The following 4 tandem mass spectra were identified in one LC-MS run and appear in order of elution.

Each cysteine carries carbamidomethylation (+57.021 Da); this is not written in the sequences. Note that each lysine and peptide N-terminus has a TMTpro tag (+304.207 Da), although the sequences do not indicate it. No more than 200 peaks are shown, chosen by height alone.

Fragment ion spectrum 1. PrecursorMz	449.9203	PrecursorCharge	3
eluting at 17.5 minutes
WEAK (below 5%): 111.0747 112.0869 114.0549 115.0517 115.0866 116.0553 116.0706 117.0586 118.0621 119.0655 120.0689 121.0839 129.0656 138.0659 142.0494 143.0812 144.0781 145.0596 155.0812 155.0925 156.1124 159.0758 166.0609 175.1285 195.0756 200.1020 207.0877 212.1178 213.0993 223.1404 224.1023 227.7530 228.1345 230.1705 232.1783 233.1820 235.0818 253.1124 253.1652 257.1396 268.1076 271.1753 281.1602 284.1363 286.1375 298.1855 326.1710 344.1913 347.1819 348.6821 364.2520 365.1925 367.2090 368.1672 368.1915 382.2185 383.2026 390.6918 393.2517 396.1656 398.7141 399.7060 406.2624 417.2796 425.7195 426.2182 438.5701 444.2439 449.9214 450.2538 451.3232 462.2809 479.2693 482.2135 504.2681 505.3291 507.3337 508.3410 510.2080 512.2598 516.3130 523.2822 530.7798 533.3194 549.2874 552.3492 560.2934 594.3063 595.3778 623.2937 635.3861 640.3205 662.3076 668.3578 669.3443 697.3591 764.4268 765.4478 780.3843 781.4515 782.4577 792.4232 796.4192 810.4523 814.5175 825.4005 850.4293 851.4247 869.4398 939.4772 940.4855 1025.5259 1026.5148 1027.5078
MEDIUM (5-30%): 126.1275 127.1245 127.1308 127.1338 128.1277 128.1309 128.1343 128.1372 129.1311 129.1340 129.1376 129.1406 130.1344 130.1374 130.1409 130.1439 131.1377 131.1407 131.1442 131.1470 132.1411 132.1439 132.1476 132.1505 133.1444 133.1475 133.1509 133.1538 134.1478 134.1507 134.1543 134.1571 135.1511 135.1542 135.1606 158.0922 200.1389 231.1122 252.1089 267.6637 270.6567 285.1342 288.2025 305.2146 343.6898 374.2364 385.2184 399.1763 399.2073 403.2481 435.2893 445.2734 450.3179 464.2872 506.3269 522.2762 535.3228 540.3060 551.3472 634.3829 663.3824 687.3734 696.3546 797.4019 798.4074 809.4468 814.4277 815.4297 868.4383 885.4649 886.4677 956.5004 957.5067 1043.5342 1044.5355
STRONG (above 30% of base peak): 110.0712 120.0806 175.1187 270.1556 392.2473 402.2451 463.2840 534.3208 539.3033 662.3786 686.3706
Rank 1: SAAQFHNLR
ID confidence: 0.99
Modified residues: only the fixed ones | Calculated mass: 1346.7380 Da | Explained intensity: 85% | Backbone bonds with an ion: 8 of 8 | From protein: Pentatricopeptide repeat-containing protein 1, mitochondrial (PTCD1, O75127)
Ion assignments: 463.2840 [b2] | 110.0712 [imm H] | 539.3033 [y4] | 120.0806 [imm F] | 534.3208 [b3] | 686.3706 [y5] | 402.2451 [y3] | 270.1556 [y4++] | 662.3786 [b4] | 392.2473 [b1] | 175.1187 [y1] | 687.3734 [y5 13C] | 797.4019 [y6-NH3] | 814.4277 [y6] | 540.3060 [y4 13C] | 288.2025 [y2] | 506.3269 [a3] | 252.1089 [HN internal] | 956.5004 [y8] | 132.1411 [reporter ion] | 285.1342 [FH internal] | 885.4649 [y7] | 129.1311 [reporter ion] | 435.2893 [a2] | 134.1478 [reporter ion] | 132.1476 [reporter ion] | 385.2184 [y3-NH3] | 133.1444 [reporter ion] | 130.1409 [reporter ion] | 535.3228 [b3 13C] | 131.1442 [reporter ion] | 126.1275 [reporter ion] | 129.1376 [reporter ion] | 130.1344 [reporter ion] | 522.2762 [y4-NH3] | 133.1509 [reporter ion] | 127.1308 [reporter ion] | 128.1343 [reporter ion] | 128.1277 [reporter ion] | 464.2872 [b2 13C] | 127.1245 [reporter ion] | 131.1407 [reporter ion] | 809.4468 [b5] | 130.1439 [reporter ion] | 127.1338 [reporter ion] | 131.1377 [reporter ion] | 134.1543 [reporter ion] | 135.1606 [reporter ion] | 270.6567 [y4++ 13C] | 133.1475 [reporter ion] | 403.2481 [y3 13C] | 663.3824 [b4 13C] | 135.1511 [reporter ion] | 128.1372 [reporter ion] | 130.1374 [reporter ion] | 634.3829 [a4] | 445.2734 [b2-H2O] | 134.1571 [reporter ion] | 131.1470 [reporter ion] | 815.4297 [y6 13C] | 132.1505 [reporter ion] | 128.1309 [reporter ion] | 200.1389 [NL-CO internal] | 134.1507 [reporter ion] | 129.1340 [reporter ion] | 343.6898 [y5++] | 886.4677 [y7 13C] | 868.4383 [y7-NH3] | 133.1538 [reporter ion] | 135.1542 [reporter ion] | 798.4074 [y6-NH3 13C] | 132.1439 [reporter ion] | 129.1406 [reporter ion] | 957.5067 [y8 13C] | 399.1763 [FHN internal] | 399.2073 [y6-NH3++] | 305.2146 [cleaved tag] | 158.0922 [y1-NH3] | 121.0839 [imm F 13C] | 257.1396 [FH-CO internal] | 200.1020 [AQ internal] | 669.3443 [y5-NH3] | 143.0812 [AA internal] | 939.4772 [y8-NH3] | 228.1345 [NL internal] | 365.1925 [HNL internal] | 364.2520 [a1] | 271.1753 [y2-NH3] | 781.4515 [a5] | 393.2517 [b1 13C] | 112.0869 [imm R-NH3] | 111.0747 [imm H 13C] | 399.7060 [y6-NH3++ 13C] | 507.3337 [a3 13C] | 449.9214 [precursor+++] | 810.4523 [b5 13C] | 444.2439 [precursor-NH3+++] | 450.2538 [precursor+++ 13C] | 344.1913 [y5++ 13C] | 792.4232 [b5-NH3] | 869.4398 [y7-NH3 13C] | 940.4855 [y8-NH3 13C] | 115.0866 [AA-CO internal] | 286.1375 [FH internal 13C] | 635.3861 [a4 13C] | 512.2598 [FHNL internal] | 508.3410 [a3 13C2] | 523.2822 [y4-NH3 13C] | 253.1124 [HN internal 13C] | 782.4577 [a5 13C] | 530.7798 [b7++] | 516.3130 [b3-H2O]

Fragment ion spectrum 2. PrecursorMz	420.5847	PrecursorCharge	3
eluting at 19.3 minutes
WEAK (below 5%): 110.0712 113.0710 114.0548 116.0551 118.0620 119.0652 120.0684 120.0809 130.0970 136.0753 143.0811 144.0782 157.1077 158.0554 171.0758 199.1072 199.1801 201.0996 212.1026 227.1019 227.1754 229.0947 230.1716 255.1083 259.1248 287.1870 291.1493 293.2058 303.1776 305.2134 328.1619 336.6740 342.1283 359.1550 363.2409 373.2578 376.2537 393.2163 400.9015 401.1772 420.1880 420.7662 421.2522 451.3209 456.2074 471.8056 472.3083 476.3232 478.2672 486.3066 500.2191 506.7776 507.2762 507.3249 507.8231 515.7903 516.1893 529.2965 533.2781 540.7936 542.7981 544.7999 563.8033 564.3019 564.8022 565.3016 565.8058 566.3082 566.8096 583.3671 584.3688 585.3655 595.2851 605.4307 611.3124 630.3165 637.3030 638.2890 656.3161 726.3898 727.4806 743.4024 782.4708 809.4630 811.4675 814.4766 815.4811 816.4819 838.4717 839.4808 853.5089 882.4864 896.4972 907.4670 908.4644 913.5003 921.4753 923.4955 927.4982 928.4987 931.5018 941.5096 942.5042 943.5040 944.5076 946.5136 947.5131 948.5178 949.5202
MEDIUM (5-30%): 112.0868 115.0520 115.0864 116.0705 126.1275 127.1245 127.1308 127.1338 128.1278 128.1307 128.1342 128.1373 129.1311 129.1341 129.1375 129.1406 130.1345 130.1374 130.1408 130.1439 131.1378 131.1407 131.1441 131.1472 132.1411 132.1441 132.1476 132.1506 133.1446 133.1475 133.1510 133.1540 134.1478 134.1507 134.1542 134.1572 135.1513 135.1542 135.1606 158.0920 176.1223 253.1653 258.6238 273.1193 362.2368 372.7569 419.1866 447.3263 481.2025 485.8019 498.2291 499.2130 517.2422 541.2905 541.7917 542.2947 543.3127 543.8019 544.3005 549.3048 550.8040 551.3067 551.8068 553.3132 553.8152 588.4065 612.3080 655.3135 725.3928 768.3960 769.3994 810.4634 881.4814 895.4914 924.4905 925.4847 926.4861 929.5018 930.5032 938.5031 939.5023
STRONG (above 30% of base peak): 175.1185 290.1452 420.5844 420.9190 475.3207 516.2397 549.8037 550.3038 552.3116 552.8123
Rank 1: GLLRPEDR
ID confidence: 0.99
Modified residues: only the fixed ones | Calculated mass: 1258.7318 Da | Explained intensity: 66% | Backbone bonds with an ion: 6 of 7 | From protein: TBC1 domain family member 20 (TBC1D20, Q96BZ9)
Ion assignments: 175.1185 [y1] | 420.5844 [precursor+++] | 516.2397 [y4] | 420.9190 [precursor+++ 13C] | 290.1452 [y2] | 475.3207 [b2] | 112.0868 [imm R-NH3] | 134.1478 [reporter ion] | 130.1439 [reporter ion] | 132.1441 [reporter ion] | 132.1411 [reporter ion] | 134.1507 [reporter ion] | 131.1407 [reporter ion] | 133.1540 [reporter ion] | 362.2368 [b1] | 130.1408 [reporter ion] | 127.1308 [reporter ion] | 130.1345 [reporter ion] | 134.1572 [reporter ion] | 135.1606 [reporter ion] | 127.1338 [reporter ion] | 133.1446 [reporter ion] | 135.1542 [reporter ion] | 132.1476 [reporter ion] | 133.1510 [reporter ion] | 129.1406 [reporter ion] | 127.1245 [reporter ion] | 128.1373 [reporter ion] | 768.3960 [y6-NH3] | 129.1375 [reporter ion] | 129.1341 [reporter ion] | 131.1472 [reporter ion] | 128.1278 [reporter ion] | 130.1374 [reporter ion] | 129.1311 [reporter ion] | 126.1275 [reporter ion] | 133.1475 [reporter ion] | 131.1441 [reporter ion] | 132.1506 [reporter ion] | 128.1342 [reporter ion] | 655.3135 [y5-NH3] | 128.1307 [reporter ion] | 135.1513 [reporter ion] | 517.2422 [y4 13C] | 131.1378 [reporter ion] | 134.1542 [reporter ion] | 499.2130 [y4-NH3] | 543.3127 [b7++] | 258.6238 [y4++] | 447.3263 [a2] | 158.0920 [y1-NH3] | 588.4065 [b3] | 498.2291 [y4-H2O] | 881.4814 [y7-NH3] | 372.7569 [b4++] | 273.1193 [y2-NH3] | 769.3994 [y6-NH3 13C] | 176.1223 [y1 13C] | 485.8019 [b6++] | 305.2134 [cleaved tag] | 476.3232 [b2 13C] | 291.1493 [y2 13C] | 328.1619 [y5-NH3++] | 882.4864 [y7-NH3 13C] | 227.1019 [PE internal] | 342.1283 [PED internal] | 157.1077 [y1-H2O] | 486.3066 [b6++ 13C] | 199.1072 [PE-CO internal] | 656.3161 [y5-NH3 13C] | 727.4806 [b4-NH3] | 421.2522 [precursor+++ 13C2] | 393.2163 [y6++] | 401.1772 [y3-H2O] | 259.1248 [y4++ 13C] | 373.2578 [b4++ 13C] | 500.2191 [y4-NH3 13C] | 227.1754 [LL internal] | 199.1801 [LL-CO internal] | 363.2409 [b1 13C] | 336.6740 [y5++]

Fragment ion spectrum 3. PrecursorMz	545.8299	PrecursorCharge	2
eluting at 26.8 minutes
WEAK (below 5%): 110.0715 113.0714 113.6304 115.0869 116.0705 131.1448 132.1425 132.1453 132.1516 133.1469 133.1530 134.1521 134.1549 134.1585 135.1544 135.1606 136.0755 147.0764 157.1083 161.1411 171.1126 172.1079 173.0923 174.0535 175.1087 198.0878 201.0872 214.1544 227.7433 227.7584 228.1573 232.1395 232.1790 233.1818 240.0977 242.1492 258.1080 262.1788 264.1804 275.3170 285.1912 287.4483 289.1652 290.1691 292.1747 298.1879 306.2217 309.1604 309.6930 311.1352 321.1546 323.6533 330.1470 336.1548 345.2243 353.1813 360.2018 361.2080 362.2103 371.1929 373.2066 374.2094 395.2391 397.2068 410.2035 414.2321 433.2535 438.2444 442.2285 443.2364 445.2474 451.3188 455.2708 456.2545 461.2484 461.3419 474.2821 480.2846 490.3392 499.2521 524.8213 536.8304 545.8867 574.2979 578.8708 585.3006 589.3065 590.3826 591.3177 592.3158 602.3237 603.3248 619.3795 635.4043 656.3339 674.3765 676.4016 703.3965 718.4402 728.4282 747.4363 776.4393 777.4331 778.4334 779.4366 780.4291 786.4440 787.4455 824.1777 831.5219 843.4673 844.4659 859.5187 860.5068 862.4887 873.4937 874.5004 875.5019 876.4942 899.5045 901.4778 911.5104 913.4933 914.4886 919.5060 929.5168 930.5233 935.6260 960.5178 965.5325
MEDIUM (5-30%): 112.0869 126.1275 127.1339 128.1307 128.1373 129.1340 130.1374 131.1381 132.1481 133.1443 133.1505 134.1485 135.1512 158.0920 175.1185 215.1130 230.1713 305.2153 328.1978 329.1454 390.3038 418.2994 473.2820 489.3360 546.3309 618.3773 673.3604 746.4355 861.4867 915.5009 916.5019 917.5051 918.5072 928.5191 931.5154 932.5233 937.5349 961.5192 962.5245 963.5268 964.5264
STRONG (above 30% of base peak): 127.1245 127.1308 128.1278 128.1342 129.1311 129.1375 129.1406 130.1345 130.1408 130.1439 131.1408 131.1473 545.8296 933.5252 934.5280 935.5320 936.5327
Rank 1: LAEQLGR
ID confidence: 0.99
Modified residues: only the fixed ones | Calculated mass: 1089.6467 Da | Explained intensity: 63% | Backbone bonds with an ion: 6 of 6 | From protein: Tetratricopeptide repeat protein 28 (TTC28, Q96AY4)
Ion assignments: 545.8296 [precursor++] | 128.1342 [reporter ion] | 130.1345 [reporter ion] | 129.1375 [reporter ion] | 127.1245 [reporter ion] | 128.1278 [reporter ion] | 130.1439 [reporter ion] | 130.1408 [reporter ion] | 129.1311 [reporter ion] | 129.1406 [reporter ion] | 131.1473 [reporter ion] | 127.1308 [reporter ion] | 131.1408 [reporter ion] | 128.1373 [reporter ion] | 129.1340 [reporter ion] | 128.1307 [reporter ion] | 130.1374 [reporter ion] | 175.1185 [y1] | 546.3309 [precursor++ 13C] | 126.1275 [reporter ion] | 473.2820 [y4] | 746.4355 [b4] | 135.1512 [reporter ion] | 127.1339 [reporter ion] | 618.3773 [b3] | 418.2994 [b1] | 489.3360 [b2] | 158.0920 [y1-NH3] | 673.3604 [y6] | 133.1443 [reporter ion] | 329.1454 [AEQ internal] | 134.1485 [reporter ion] | 215.1130 [y2-NH3] | 133.1505 [reporter ion] | 390.3038 [a1] | 132.1481 [reporter ion] | 112.0869 [imm R-NH3] | 131.1381 [reporter ion] | 305.2153 [cleaved tag] | 328.1978 [y3-NH3] | 232.1395 [y2] | 132.1453 [reporter ion] | 134.1549 [reporter ion] | 132.1425 [reporter ion] | 135.1606 [reporter ion] | 133.1469 [reporter ion] | 345.2243 [y3] | 859.5187 [b5] | 131.1448 [reporter ion] | 718.4402 [a4] | 133.1530 [reporter ion] | 442.2285 [AEQL internal] | 602.3237 [y5] | 590.3826 [a3] | 456.2545 [y4-NH3] | 455.2708 [y4-H2O] | 135.1544 [reporter ion] | 619.3795 [b3 13C] | 134.1521 [reporter ion] | 747.4363 [b4 13C] | 132.1516 [reporter ion] | 353.1813 [EQL-H2O internal] | 311.1352 [AEQ-H2O internal] | 134.1585 [reporter ion] | 474.2821 [y4 13C] | 157.1083 [y1-H2O] | 306.2217 [cleaved tag 13C] | 585.3006 [y5-NH3] | 831.5219 [a5] | 490.3392 [b2 13C] | 728.4282 [b4-H2O] | 656.3339 [y6-NH3] | 461.3419 [a2] | 603.3248 [y5 13C] | 371.1929 [EQL internal] | 330.1470 [AEQ internal 13C]

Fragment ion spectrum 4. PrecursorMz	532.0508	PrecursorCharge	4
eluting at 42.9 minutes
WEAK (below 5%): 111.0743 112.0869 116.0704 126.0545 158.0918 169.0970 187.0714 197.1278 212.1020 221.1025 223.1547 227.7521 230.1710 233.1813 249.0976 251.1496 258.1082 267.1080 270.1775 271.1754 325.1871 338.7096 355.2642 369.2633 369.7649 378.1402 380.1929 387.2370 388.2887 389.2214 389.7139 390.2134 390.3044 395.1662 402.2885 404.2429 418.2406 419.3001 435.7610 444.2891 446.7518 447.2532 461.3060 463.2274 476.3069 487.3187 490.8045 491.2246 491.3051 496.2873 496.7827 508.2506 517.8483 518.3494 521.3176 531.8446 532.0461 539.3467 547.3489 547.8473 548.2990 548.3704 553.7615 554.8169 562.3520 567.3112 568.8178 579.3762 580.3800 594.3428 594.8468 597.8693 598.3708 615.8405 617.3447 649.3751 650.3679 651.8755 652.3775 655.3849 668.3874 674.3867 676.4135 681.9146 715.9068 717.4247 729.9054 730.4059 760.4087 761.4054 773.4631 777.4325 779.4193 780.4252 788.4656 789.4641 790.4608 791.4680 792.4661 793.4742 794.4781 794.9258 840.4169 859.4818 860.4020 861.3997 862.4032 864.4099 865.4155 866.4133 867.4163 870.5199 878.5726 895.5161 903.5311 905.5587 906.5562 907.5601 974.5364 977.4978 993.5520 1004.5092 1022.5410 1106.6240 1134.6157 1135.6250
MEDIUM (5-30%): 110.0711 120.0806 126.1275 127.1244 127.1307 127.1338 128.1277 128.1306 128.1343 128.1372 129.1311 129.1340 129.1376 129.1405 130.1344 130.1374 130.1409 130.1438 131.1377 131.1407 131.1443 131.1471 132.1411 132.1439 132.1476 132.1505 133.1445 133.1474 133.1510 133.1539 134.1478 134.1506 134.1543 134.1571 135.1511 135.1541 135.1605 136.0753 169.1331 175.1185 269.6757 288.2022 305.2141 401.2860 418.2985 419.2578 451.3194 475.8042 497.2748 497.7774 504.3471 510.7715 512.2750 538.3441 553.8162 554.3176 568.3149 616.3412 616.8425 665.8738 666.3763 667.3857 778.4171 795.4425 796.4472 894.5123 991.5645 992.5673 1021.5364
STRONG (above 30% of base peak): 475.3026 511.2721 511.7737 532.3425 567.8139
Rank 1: RPNYGEIPVQEHLLR
ID confidence: 0.99
Modified residues: only the fixed ones | Calculated mass: 2124.1765 Da | Explained intensity: 71% | Backbone bonds with an ion: 11 of 14 | From protein: Cytospin-A (SPECC1L, Q69YQ0)
Ion assignments: 511.2721 [b6++] | 567.8139 [b7++] | 511.7737 [b6++ 13C] | 568.3149 [b7++ 13C] | 795.4425 [y6] | 110.0711 [imm H] | 538.3441 [y4] | 175.1185 [y1] | 667.3857 [y5] | 1021.5364 [b6] | 616.3412 [b8++] | 778.4171 [y6-NH3] | 401.2860 [y3] | 134.1478 [reporter ion] | 991.5645 [y8] | 130.1409 [reporter ion] | 127.1307 [reporter ion] | 128.1277 [reporter ion] | 133.1445 [reporter ion] | 132.1476 [reporter ion] | 128.1372 [reporter ion] | 133.1510 [reporter ion] | 131.1407 [reporter ion] | 129.1405 [reporter ion] | 129.1340 [reporter ion] | 130.1344 [reporter ion] | 665.8738 [b9++] | 796.4472 [y6 13C] | 127.1244 [reporter ion] | 129.1376 [reporter ion] | 129.1311 [reporter ion] | 133.1474 [reporter ion] | 132.1411 [reporter ion] | 126.1275 [reporter ion] | 132.1439 [reporter ion] | 169.1331 [PV-CO internal] | 134.1543 [reporter ion] | 130.1438 [reporter ion] | 131.1471 [reporter ion] | 131.1443 [reporter ion] | 128.1306 [reporter ion] | 135.1605 [reporter ion] | 128.1343 [reporter ion] | 132.1505 [reporter ion] | 135.1511 [reporter ion] | 133.1539 [reporter ion] | 288.2022 [y2] | 134.1506 [reporter ion] | 666.3763 [b9++ 13C] | 127.1338 [reporter ion] | 130.1374 [reporter ion] | 512.2750 [b6++ 13C2] | 269.6757 [y4++] | 894.5123 [y7] | 305.2141 [cleaved tag] | 131.1377 [reporter ion] | 134.1571 [reporter ion] | 616.8425 [b8++ 13C] | 136.0753 [imm Y] | 135.1541 [reporter ion] | 992.5673 [y8 13C] | 446.7518 [b5++] | 1134.6157 [b7] | 568.8178 [b7++ 13C2] | 668.3874 [y5 13C] | 1022.5410 [b6 13C] | 779.4193 [y6-NH3 13C] | 895.5161 [y7 13C] | 729.9054 [b10++] | 496.2873 [y8++] | 251.1496 [HL internal] | 249.0976 [EH-H2O internal] | 197.1278 [PV internal] | 777.4325 [y6-H2O] | 325.1871 [PVQ internal] | 267.1080 [EH internal] | 389.7139 [y6-NH3++] | 532.0461 [precursor++++] | 380.1929 [EHL internal] | 539.3467 [y4 13C] | 649.3751 [y5-H2O] | 158.0918 [y1-NH3] | 223.1547 [HL-CO internal] | 730.4059 [b10++ 13C] | 395.1662 [QEH internal] | 447.2532 [b5++ 13C] | 389.2214 [y6-H2O++] | 655.3849 [b3-NH3] | 402.2885 [y3 13C] | 1135.6250 [b7 13C] | 270.1775 [y4++ 13C] | 521.3176 [y4-NH3] | 212.1020 [PN internal] | 187.0714 [GE internal] | 1106.6240 [a7] | 1004.5092 [b6-NH3] | 271.1754 [y2-NH3] | 780.4252 [y6-NH3 13C2] | 418.2406 [b4++] | 111.0743 [imm H 13C] | 258.1082 [QE internal] | 508.2506 [QEHL internal] | 112.0869 [imm R-NH3] | 974.5364 [y8-NH3] | 390.2134 [y6-NH3++ 13C] | 617.3447 [b8++ 13C2]

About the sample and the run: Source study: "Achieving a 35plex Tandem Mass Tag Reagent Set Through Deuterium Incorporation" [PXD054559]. Sample organism: Homo sapiens. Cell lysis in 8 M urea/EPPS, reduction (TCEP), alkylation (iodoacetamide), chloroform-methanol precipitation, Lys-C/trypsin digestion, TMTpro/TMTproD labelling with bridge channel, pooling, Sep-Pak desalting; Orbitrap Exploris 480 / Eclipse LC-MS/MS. Recorded for this sample: material: cells. The proteins had been digested by trypsin. Peptide fragmentation: HCD.